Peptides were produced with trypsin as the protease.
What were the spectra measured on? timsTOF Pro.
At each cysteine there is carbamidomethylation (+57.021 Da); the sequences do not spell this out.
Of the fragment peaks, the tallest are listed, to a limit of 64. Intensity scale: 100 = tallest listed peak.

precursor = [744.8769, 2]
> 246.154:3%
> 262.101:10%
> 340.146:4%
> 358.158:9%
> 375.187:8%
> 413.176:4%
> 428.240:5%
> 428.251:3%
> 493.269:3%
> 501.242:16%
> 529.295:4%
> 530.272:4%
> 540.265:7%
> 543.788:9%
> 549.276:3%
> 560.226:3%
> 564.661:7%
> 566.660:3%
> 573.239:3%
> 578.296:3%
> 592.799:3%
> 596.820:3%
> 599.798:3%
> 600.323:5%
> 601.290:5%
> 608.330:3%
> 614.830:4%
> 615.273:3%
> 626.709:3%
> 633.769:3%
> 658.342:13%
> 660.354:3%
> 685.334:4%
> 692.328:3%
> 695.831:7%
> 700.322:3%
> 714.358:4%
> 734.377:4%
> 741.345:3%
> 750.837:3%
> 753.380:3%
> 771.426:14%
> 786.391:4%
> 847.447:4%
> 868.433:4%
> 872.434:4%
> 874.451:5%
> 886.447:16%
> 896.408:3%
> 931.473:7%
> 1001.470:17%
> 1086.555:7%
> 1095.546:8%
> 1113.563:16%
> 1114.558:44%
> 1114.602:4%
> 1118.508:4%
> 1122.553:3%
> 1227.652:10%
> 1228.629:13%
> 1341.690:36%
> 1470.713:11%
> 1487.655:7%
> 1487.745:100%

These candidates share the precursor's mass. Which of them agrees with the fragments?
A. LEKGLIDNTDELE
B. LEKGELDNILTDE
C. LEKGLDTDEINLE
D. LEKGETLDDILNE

Final answer: D, LEKGETLDDILNE.

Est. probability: 99%
Peak assignments:
262.101: y2
358.158: y3-17
375.187: y3
428.251: b4
501.242: b9(2+)
540.265: b5-17
549.276: b10-17(2+)
658.342: b6
700.322: y6-18
771.426: b7
868.433: b8-18
886.447: b8
1001.470: b9
1114.558: b10
1118.508: y10
1227.652: b11
1228.629: y11-18
1341.690: b12